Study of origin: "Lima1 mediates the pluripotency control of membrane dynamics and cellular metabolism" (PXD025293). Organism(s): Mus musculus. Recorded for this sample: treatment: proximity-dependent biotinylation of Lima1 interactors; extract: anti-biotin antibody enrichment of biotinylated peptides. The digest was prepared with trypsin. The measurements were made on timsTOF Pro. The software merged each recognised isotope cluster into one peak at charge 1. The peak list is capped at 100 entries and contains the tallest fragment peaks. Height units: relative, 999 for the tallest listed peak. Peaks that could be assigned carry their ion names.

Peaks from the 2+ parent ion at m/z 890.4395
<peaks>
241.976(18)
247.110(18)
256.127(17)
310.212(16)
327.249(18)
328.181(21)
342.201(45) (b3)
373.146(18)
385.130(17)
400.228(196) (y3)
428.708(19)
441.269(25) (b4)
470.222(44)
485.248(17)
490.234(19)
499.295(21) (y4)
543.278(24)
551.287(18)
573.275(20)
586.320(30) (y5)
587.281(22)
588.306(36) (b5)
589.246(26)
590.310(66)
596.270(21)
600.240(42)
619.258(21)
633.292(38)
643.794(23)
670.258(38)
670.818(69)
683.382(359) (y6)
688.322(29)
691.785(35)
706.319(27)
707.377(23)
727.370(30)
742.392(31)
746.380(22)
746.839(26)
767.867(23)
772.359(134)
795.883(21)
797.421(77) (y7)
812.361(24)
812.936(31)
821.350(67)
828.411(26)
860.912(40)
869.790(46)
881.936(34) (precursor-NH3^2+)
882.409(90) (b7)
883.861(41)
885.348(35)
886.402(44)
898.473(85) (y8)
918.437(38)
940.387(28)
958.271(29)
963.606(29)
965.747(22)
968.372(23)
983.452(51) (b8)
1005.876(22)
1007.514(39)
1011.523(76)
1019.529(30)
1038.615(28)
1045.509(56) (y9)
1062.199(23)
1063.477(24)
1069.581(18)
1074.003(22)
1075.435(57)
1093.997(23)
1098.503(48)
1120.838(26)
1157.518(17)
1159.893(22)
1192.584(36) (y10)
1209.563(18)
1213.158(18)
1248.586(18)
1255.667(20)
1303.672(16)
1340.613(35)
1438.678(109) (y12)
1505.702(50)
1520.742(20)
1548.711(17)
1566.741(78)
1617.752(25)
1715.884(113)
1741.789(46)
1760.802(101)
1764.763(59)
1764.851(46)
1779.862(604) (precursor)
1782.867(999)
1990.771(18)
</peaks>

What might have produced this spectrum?
#1 LVEVM[Oxidation]FM[Oxidation]TNPSVQPR (confidence 0.99)

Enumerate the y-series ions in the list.
y3, y4, y5, y6, y7, y8, y9, y10 and y12.